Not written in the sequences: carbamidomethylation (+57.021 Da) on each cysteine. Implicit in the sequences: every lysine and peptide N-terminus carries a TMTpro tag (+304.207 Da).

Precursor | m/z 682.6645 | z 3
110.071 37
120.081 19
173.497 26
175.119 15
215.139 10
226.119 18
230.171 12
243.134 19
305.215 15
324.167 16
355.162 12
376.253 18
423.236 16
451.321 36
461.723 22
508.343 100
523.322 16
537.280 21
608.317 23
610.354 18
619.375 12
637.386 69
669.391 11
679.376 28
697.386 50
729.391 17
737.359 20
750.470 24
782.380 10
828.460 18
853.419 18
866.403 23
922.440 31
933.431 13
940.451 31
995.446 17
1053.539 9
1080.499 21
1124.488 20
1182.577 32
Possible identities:
- AFSSPQEEEEAGFTGR (0.99)
Elemental formula: C82[13C]7H133N21[15N]2O32; Monoisotopic mass: 2044.9663 Da; Precursor error: +2.6 ppm; Matched intensity: 34%; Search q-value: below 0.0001; Protein match: Elongin-A (Eloa, Q8CB77); Position in protein: 512-527; Order taken from the database: P5-Q6, G12-G15
Ion assignments: Imm-F at 120.081 | y1 at 175.119 | cleaved tag at 305.215 | int. PQE at 355.162 | b1 at 376.253 | b2 at 523.322 | y5 at 537.280 | y6 at 608.317 | b3 at 610.354 | a4 at 669.391 | b4-H2O at 679.376 | b4 at 697.386 | y7 at 737.359 | y8 at 866.403 | y9 at 995.446 | y10 at 1124.488
Probable second peptide in the scan: GYGFVHFETQEAAER, 3+, precursor 682.34. Ions: b4 at 729.391 | b5 at 828.460 | y8 at 933.431 | y9 at 1080.499

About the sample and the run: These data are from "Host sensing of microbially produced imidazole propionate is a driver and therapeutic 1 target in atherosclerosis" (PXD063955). The sample was sourced from Mus musculus. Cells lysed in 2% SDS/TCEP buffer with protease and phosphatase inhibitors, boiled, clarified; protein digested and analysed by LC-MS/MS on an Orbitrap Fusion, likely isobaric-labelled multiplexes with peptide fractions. The peptides come from proteins digested with trypsin. Instrument used: Orbitrap Fusion. Fragmentation used: HCD.